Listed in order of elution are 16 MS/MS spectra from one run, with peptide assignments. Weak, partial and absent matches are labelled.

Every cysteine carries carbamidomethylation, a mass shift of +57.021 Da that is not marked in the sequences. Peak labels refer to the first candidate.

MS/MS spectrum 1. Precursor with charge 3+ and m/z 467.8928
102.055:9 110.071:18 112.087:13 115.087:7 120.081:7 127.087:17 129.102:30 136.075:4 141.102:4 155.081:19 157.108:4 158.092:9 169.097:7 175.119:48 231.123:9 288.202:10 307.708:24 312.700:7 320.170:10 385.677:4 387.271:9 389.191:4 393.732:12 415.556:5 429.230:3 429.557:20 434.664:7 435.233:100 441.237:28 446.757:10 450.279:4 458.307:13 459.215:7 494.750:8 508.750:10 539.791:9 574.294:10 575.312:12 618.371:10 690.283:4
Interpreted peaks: 175.119 -> y1 | 288.202 -> y2 | 387.271 -> y3 | 458.307 -> y4 | 307.708 -> y5²⁺ | 393.732 -> y7²⁺ | 320.170 -> b2 | 157.108 -> y1-H2O | 158.092 -> y1-NH3 | 574.294 -> y10-H3PO4²⁺ | 389.191 -> b3-H3PO4 | 690.283 -> b6-H3PO4 | 459.215 -> b8-H3PO4²⁺ | 508.750 -> b9-H3PO4²⁺ | 435.233 -> precursor-H3PO4³⁺ | 102.055 -> immonium E | 112.087 -> immonium R-NH3 | 136.075 -> immonium Y
Candidate: RYS(ph)EGDRAVLR, probability 99%
Mods: phosphorylation on S3 | Monoisotopic mass: 1400.6562 Da | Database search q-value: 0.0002

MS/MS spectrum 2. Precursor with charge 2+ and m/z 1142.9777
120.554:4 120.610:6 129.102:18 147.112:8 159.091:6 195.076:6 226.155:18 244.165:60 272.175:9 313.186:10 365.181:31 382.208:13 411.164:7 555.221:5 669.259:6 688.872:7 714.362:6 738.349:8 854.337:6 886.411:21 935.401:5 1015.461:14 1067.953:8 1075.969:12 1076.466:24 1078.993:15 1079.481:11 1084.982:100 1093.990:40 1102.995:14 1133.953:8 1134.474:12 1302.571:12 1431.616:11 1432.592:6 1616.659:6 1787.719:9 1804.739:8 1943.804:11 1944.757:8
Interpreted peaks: 147.112 -> y1 | 244.165 -> y2 | 411.164 -> y3 | 555.221 -> y5 | 669.259 -> y6 | 854.337 -> y8 | 714.362 -> b6 | 886.411 -> b8 | 1015.461 -> b9 | 1302.571 -> b12 | 1431.616 -> b13 | 129.102 -> y1-H2O | 226.155 -> y2-H2O | 313.186 -> y3-H3PO4 | 1943.804 -> b19-H3PO4 | 272.175 -> a2 | 1093.990 -> precursor-H3PO4²⁺ | 1133.953 -> precursor-H2O²⁺ | 1134.474 -> precursor-NH3²⁺ | 159.091 -> immonium W
Candidate: WLNSGRGDEASEEGQNGSS(ph)PK, probability 98%
Mods: phosphorylation on S19 | Monoisotopic mass: 2283.9393 Da | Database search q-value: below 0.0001

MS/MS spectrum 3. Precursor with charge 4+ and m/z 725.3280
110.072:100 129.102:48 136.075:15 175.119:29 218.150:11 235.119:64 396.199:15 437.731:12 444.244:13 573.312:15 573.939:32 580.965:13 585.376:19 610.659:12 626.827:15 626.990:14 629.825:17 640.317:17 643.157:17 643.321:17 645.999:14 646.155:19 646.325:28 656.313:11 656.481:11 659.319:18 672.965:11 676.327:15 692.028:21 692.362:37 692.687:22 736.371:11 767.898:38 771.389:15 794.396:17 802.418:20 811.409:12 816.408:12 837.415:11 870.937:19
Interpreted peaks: 175.119 -> y1 | 573.312 -> y5 | 736.371 -> y6 | 837.415 -> y7 | 767.898 -> y13²⁺ | 656.313 -> y16³⁺ | 235.119 -> b2 | 802.418 -> y14-H3PO4²⁺ | 870.937 -> y15-H3PO4²⁺ | 110.072 -> immonium H | 136.075 -> immonium Y
Candidate: HPSS(ph)PCSVKHS(ph)PTRETLTYAQAQR, probability 50%; alternatively HPS(ph)SPCSVKHS(ph)PTRETLTYAQAQR, probability 10%; alternatively HPSSPCS(ph)VKHS(ph)PTRETLTYAQAQR, probability 10%; alternatively HPS(ph)S(ph)PCSVKHSPTRETLTYAQAQR, probability 10%; alternatively something else, probability 20%
The peaks do not settle the modification site.

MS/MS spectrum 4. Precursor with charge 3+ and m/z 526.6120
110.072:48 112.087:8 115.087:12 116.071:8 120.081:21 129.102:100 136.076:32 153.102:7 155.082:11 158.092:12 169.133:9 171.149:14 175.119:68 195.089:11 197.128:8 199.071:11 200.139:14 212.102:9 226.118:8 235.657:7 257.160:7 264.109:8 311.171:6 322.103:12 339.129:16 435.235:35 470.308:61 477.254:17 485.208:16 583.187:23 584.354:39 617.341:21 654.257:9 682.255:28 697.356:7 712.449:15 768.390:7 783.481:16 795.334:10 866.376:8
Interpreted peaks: 175.119 -> y1 | 470.308 -> y4 | 235.657 -> y4²⁺ | 584.354 -> y5 | 712.449 -> y6 | 783.481 -> y7 | 583.187 -> b5 | 682.255 -> b6 | 795.334 -> b7 | 866.376 -> b8 | 158.092 -> y1-NH3 | 257.160 -> y2-NH3 | 485.208 -> b5-H3PO4 | 697.356 -> b7-H3PO4 | 654.257 -> a6 | 169.133 -> int PV-CO | 197.128 -> int PV | 200.139 -> int AK | 212.102 -> int NP | 311.171 -> int NPV | 112.087 -> immonium R-NH3
Candidate: SRS(ph)GDVLAKNPVVR, probability 50%; alternatively S(ph)RSGDVLAKNPVVR, probability 45%
The peaks do not settle the modification site.

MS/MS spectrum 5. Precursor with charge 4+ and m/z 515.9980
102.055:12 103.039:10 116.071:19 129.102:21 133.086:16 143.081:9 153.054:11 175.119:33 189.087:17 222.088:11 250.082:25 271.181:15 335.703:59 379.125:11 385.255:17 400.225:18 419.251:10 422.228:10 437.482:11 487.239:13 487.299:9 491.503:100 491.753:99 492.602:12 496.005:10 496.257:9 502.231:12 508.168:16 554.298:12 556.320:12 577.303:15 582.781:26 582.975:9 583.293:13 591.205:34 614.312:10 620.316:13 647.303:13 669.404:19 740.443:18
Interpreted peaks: 175.119 -> y1 | 385.255 -> y3 | 271.181 -> y4²⁺ | 335.703 -> y5²⁺ | 400.225 -> y6²⁺ | 422.228 -> y10³⁺ | 582.781 -> b10-H3PO4²⁺ | 647.303 -> b11-H3PO4²⁺ | 491.503 -> precursor-H3PO4⁴⁺ | 102.055 -> immonium E | 491.753 -> precursor-H3PO4⁴⁺ 13C
Candidate: S(ph)ESWARPRPDEERPLR, probability 55%; alternatively SES(ph)WARPRPDEERPLR, probability 30%
The peaks do not settle the modification site.

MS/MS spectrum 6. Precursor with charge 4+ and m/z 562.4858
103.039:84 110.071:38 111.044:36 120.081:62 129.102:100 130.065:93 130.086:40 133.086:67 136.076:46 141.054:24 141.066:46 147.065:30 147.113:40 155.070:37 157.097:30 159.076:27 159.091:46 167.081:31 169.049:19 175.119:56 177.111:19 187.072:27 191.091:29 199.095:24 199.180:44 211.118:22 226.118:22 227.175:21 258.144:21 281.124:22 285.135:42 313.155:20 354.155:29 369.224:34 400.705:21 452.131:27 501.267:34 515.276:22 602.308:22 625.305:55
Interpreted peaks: 147.113 -> y1 | 501.267 -> y4 | 602.308 -> y5 | 285.135 -> b2 | 452.131 -> b3 | 129.102 -> y1-H2O | 130.086 -> y1-NH3 | 258.144 -> y2-H2O | 354.155 -> b3-H3PO4 | 110.071 -> immonium H | 120.081 -> immonium F | 159.091 -> immonium W
Candidate: FHS(ph)PSTTWS(ph)PNKDTPQEK, probability 50%; alternatively FHS(ph)PSTT(ph)WSPNKDTPQEK, probability 10%; alternatively FHS(ph)PS(ph)TTWSPNKDTPQEK, probability 10%; alternatively FHS(ph)PST(ph)TWSPNKDTPQEK, probability 5%; alternatively something else, probability 25%
The peaks do not settle the modification site.

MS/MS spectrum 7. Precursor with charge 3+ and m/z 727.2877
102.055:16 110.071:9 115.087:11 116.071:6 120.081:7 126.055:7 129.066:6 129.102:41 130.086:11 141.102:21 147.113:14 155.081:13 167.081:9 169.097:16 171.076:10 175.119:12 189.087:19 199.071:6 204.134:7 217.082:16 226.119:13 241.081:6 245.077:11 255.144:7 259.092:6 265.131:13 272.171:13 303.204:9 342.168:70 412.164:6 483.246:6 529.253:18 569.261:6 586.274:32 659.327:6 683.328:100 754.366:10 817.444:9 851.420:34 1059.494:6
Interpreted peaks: 175.119 -> y1 | 272.171 -> y2 | 529.253 -> y4 | 265.131 -> y4²⁺ | 586.274 -> y5 | 683.328 -> y6 | 342.168 -> y6²⁺ | 754.366 -> y7 | 851.420 -> y8 | 217.082 -> b2 | 255.144 -> y2-NH3 | 199.071 -> b2-H2O | 189.087 -> a2 | 129.066 -> int AG | 141.102 -> int PA-CO | 155.081 -> int PG | 169.097 -> int PA | 226.119 -> int APG | 241.081 -> int EE-H2O | 245.077 -> int ED | 259.092 -> int EE | 412.164 -> int PGPC | 102.055 -> immonium E
Candidate: SEDEDSLEEAGS(ph)PAPGPCPR, probability 80%; alternatively SEDEDS(ph)LEEAGSPAPGPCPR, probability 5%
The peaks do not settle the modification site.

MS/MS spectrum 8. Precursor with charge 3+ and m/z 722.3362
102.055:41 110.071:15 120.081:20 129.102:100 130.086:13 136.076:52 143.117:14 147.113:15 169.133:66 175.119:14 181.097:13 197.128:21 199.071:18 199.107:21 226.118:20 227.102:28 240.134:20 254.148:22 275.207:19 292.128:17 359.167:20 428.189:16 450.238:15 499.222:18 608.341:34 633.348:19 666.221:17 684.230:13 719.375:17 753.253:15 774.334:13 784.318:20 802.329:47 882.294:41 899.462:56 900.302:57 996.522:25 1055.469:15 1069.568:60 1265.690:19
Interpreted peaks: 147.113 -> y1 | 275.207 -> y2 | 608.341 -> y5 | 899.462 -> y7 | 450.238 -> y7²⁺ | 1069.568 -> y9 | 1265.690 -> y11 | 633.348 -> y11²⁺ | 359.167 -> b3 | 684.230 -> b6 | 900.302 -> b8 | 129.102 -> y1-H2O | 130.086 -> y1-NH3 | 719.375 -> y6-NH3 | 428.189 -> b4-H3PO4 | 499.222 -> b5-H3PO4 | 666.221 -> b6-H2O | 753.253 -> b7-H2O | 802.329 -> b8-H3PO4 | 882.294 -> b8-H2O | 1055.469 -> b11-H3PO4 | 169.133 -> int PV-CO | 197.128 -> int PV | 199.107 -> int EP-CO | 227.102 -> int EP | 254.148 -> int PVG | 292.128 -> int YQ | 102.055 -> immonium E | 120.081 -> immonium F | 136.076 -> immonium Y
Candidate: RSDS(ph)ASSEPVGIYQGFEKK, probability 95%
Mods: phosphorylation on S4 | Monoisotopic mass: 2163.9838 Da | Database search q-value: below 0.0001

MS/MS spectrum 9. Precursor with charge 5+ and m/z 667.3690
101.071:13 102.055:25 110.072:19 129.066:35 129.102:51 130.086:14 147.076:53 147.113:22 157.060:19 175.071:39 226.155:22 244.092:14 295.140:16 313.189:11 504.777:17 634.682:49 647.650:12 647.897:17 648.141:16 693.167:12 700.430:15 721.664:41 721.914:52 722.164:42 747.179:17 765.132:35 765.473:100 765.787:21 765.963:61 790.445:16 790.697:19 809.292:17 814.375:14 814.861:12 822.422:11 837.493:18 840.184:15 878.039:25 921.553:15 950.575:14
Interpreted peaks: 313.189 -> y5²⁺ | 765.473 -> y14²⁺ | 878.039 -> y16²⁺ | 921.553 -> y17²⁺ | 765.132 -> y21³⁺ | 840.184 -> y23³⁺ | 175.071 -> b2 | 157.060 -> b2-H2O | 244.092 -> b3-H2O | 147.076 -> a2 | 101.071 -> immonium Q
Candidate: SSSSTPTS(ph)PKPLLQSPKPSLAARPVIPQKPR, probability 30%; alternatively SSSST(ph)PTSPKPLLQSPKPSLAARPVIPQKPR, probability 10%; alternatively something else, probability 60%
The peaks do not settle the modification site.

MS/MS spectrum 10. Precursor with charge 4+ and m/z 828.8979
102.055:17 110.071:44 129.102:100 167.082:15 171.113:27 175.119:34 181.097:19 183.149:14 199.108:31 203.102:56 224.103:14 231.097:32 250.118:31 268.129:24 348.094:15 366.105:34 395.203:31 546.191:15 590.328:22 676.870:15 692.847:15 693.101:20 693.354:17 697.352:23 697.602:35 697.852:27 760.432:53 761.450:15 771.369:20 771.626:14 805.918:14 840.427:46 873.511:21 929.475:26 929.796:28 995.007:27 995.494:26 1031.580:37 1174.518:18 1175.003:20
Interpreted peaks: 175.119 -> y1 | 590.328 -> y6 | 760.432 -> y8 | 873.511 -> y9 | 1031.580 -> y11 | 676.870 -> y14²⁺ | 805.918 -> y17²⁺ | 995.007 -> y21²⁺ | 840.427 -> y26³⁺ | 771.369 -> y31⁴⁺ | 231.097 -> b2 | 203.102 -> a2 | 348.094 -> int PTS(ph)-H2O | 366.105 -> int PTS(ph) | 102.055 -> immonium E | 110.071 -> immonium H | 771.626 -> y31⁴⁺ 13C
Candidate: TEPTS(ph)PTPSAFKGPSHSGNPSHGTLGLSGTLGR, probability 45%; alternatively TEPTSPT(ph)PSAFKGPSHSGNPSHGTLGLSGTLGR, probability 25%; alternatively TEPTSPTPS(ph)AFKGPSHSGNPSHGTLGLSGTLGR, probability 10%; alternatively TEPT(ph)SPTPSAFKGPSHSGNPSHGTLGLSGTLGR, probability 5%
The peaks do not settle the modification site.

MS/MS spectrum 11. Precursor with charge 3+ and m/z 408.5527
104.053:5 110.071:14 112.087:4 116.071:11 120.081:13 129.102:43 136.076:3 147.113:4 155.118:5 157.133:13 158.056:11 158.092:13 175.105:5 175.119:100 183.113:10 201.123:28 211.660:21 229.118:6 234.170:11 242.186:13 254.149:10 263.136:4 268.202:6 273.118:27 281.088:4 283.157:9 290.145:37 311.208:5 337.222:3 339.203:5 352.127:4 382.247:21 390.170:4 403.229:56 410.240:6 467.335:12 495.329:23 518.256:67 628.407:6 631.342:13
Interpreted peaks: 175.119 -> y1 | 290.145 -> y2 | 403.229 -> y3 | 518.256 -> y4 | 631.342 -> y5 | 242.186 -> b2 | 158.092 -> y1-NH3 | 273.118 -> y2-NH3 | 311.208 -> b3-H3PO4 | 495.329 -> b5-H3PO4 | 201.123 -> int LD-CO | 229.118 -> int LD | 281.088 -> int S(ph)L | 352.127 -> int S(ph)LA | 112.087 -> immonium R-NH3
Candidate: LKS(ph)LALDIDR, probability 98%
Mods: phosphorylation on S3 | Monoisotopic mass: 1222.6323 Da | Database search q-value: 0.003

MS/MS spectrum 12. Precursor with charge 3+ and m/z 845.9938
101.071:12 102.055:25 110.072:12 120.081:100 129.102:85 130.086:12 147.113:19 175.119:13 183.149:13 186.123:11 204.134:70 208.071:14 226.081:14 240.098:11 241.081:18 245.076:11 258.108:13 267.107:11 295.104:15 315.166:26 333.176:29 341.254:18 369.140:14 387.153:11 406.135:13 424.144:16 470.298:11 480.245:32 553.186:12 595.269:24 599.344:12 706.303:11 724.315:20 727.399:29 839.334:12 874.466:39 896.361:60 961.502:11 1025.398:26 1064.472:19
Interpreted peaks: 147.113 -> y1 | 204.134 -> y2 | 333.176 -> y3 | 480.245 -> y4 | 595.269 -> y5 | 724.315 -> y6 | 839.334 -> y7 | 896.361 -> y8 | 1025.398 -> y9 | 341.254 -> b3 | 470.298 -> b4 | 599.344 -> b5 | 727.399 -> b6 | 874.466 -> b7 | 961.502 -> b8 | 129.102 -> y1-H2O | 130.086 -> y1-NH3 | 186.123 -> y2-H2O | 315.166 -> y3-H2O | 706.303 -> y6-H2O | 240.098 -> int EQ-H2O | 245.076 -> int DE | 258.108 -> int EQ | 369.140 -> int EEQ-H2O | 387.153 -> int EEQ | 101.071 -> immonium Q | 102.055 -> immonium E | 120.081 -> immonium F
Candidate: KLVEEQFSSS(ph)S(ph)EEGDEDFEGK, probability 30%; alternatively KLVEEQFSS(ph)SS(ph)EEGDEDFEGK, probability 30%; alternatively KLVEEQFSS(ph)S(ph)SEEGDEDFEGK, probability 30%
The peaks do not settle the modification site.

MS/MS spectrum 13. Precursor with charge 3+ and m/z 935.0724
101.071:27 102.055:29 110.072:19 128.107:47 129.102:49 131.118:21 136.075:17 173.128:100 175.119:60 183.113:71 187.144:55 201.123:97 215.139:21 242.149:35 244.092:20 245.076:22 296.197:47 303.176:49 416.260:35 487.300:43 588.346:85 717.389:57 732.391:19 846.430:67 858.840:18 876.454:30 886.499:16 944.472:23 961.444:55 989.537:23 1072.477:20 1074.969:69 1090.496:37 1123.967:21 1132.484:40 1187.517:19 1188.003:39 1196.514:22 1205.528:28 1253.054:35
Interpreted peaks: 175.119 -> y1 | 303.176 -> y2 | 416.260 -> y3 | 487.300 -> y4 | 588.346 -> y5 | 717.389 -> y6 | 846.430 -> y7 | 961.444 -> y8 | 1090.496 -> y9 | 1205.528 -> y10 | 1123.967 -> y18²⁺ | 201.123 -> b2 | 876.454 -> b7 | 989.537 -> b8 | 1072.477 -> y9-H2O | 1187.517 -> y10-H2O | 858.840 -> y15-H3PO4²⁺ | 1074.969 -> y18-H3PO4²⁺ | 1132.484 -> y19-H3PO4²⁺ | 1196.514 -> y20-H3PO4²⁺ | 1253.054 -> y21-H3PO4²⁺ | 183.113 -> b2-H2O | 296.197 -> b3-H2O | 173.128 -> a2 | 187.144 -> int TL-CO | 215.139 -> int TL | 242.149 -> int LQ | 244.092 -> int QD | 245.076 -> int DE | 101.071 -> immonium Q | 102.055 -> immonium E | 136.075 -> immonium Y
Candidate: VTLQDYRLPDS(ph)DDDEDEETAIQR, probability 99%
Mods: phosphorylation on S11 | Monoisotopic mass: 2802.1869 Da | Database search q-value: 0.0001

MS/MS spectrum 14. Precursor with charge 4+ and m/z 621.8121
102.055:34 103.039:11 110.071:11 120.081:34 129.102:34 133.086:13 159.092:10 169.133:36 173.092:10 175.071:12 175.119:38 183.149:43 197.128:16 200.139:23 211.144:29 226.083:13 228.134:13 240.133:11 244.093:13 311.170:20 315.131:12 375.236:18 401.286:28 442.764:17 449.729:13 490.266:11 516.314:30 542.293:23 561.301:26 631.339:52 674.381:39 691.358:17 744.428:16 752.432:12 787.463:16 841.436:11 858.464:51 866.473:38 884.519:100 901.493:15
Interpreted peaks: 175.119 -> y1 | 401.286 -> y3 | 516.314 -> y4 | 631.339 -> y5 | 744.428 -> y6 | 858.464 -> y7 | 175.071 -> b2 | 841.436 -> y7-NH3 | 244.093 -> b3-H3PO4 | 315.131 -> b4-H3PO4 | 311.170 -> int PNV | 102.055 -> immonium E | 110.071 -> immonium H
Candidate: SSS(ph)APNVHINTIEPVNIDDLIR, probability 50%; alternatively SSSAPNVHINT(ph)IEPVNIDDLIR, probability 30%; alternatively SS(ph)SAPNVHINTIEPVNIDDLIR, probability 5%; alternatively something else, probability 15%
The peaks do not settle the modification site.
Probable second peptide in the scan: KEGGLGPLNIPLLADVTR, 3+, precursor 621.70. Ions: 375.236 -> y3 | 542.293 -> b6 | 561.301 -> y5 | 674.381 -> y6 | 752.432 -> b8 | 787.463 -> y7 | 866.473 -> b9 | 884.519 -> y8

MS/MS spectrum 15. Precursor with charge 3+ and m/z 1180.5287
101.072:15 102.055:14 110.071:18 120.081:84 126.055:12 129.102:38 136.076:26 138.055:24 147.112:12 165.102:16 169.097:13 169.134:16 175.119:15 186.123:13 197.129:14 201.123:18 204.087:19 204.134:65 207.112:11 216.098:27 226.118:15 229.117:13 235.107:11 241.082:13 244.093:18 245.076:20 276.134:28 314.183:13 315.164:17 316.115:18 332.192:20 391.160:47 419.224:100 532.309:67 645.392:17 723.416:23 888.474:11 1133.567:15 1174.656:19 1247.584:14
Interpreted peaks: 147.112 -> y1 | 204.134 -> y2 | 332.192 -> y3 | 419.224 -> y4 | 532.309 -> y5 | 645.392 -> y6 | 888.474 -> y8 | 1247.584 -> y11 | 276.134 -> b2 | 391.160 -> b3 | 129.102 -> y1-H2O | 186.123 -> y2-H2O | 314.183 -> y3-H2O | 315.164 -> y3-NH3 | 201.123 -> int LS | 207.112 -> int SF-CO | 216.098 -> int SQ | 229.117 -> int DL | 235.107 -> int SF | 244.093 -> int QD | 245.076 -> int ED | 316.115 -> int AED | 101.072 -> immonium Q | 102.055 -> immonium E | 120.081 -> immonium F
Candidate: FQDLSEGSSISQLSFAEDIS(ph)ADEDDQILSQGK, probability 25%; alternatively FQDLSEGS(ph)SISQLSFAEDISADEDDQILSQGK, probability 15%; alternatively FQDLSEGSS(ph)ISQLSFAEDISADEDDQILSQGK, probability 15%; alternatively FQDLS(ph)EGSSISQLSFAEDISADEDDQILSQGK, probability 10%; alternatively something else, probability 35%
The peaks do not settle the modification site.

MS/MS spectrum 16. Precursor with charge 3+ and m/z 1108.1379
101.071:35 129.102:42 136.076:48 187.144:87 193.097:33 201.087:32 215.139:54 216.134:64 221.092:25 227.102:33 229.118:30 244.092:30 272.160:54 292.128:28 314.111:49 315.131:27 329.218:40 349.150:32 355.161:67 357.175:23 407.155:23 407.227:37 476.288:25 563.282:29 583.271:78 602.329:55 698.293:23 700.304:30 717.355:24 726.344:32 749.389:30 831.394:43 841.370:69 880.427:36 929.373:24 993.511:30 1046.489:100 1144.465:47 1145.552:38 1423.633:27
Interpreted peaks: 314.111 -> y2 | 215.139 -> b2 | 272.160 -> b3 | 563.282 -> b5 | 726.344 -> b6 | 841.370 -> b7 | 1423.633 -> b12 | 129.102 -> y1-H2O | 216.134 -> y2-H3PO4 | 329.218 -> y3-H3PO4 | 476.288 -> y4-H3PO4 | 700.304 -> y6-H3PO4 | 929.373 -> y8-H3PO4 | 1144.465 -> y10-H3PO4 | 187.144 -> a2 | 193.097 -> int GY-CO | 201.087 -> int AE | 221.092 -> int GY | 227.102 -> int PE | 229.118 -> int LD | 244.092 -> int EN | 292.128 -> int YQ | 315.131 -> int AEN | 349.150 -> int GYQ | 355.161 -> int PEQ | 357.175 -> int QLD | 407.155 -> int QYD | 583.271 -> int PEQLD | 101.071 -> immonium Q | 136.076 -> immonium Y
Candidate: TLGYQYDPEQLDLAENMVSQNDGS(ph)FIS(ph)K, probability 85%; alternatively TLGYQYDPEQLDLAENMVS(ph)QNDGSFIS(ph)K, probability 5%
The peaks do not settle the modification site.
Mods: phosphorylation on S24 and phosphorylation on S27 | Monoisotopic mass: 3321.3826 Da

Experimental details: The sample under study is from Homo sapiens. The sample: health: multiple myeloma; strain: AMO-1; extract: phosphopeptide enrichment (Fe3+-IMAC). Enzymatic digestion was performed using trypsin. Fragmentation: HCD; instrument: Q Exactive Plus.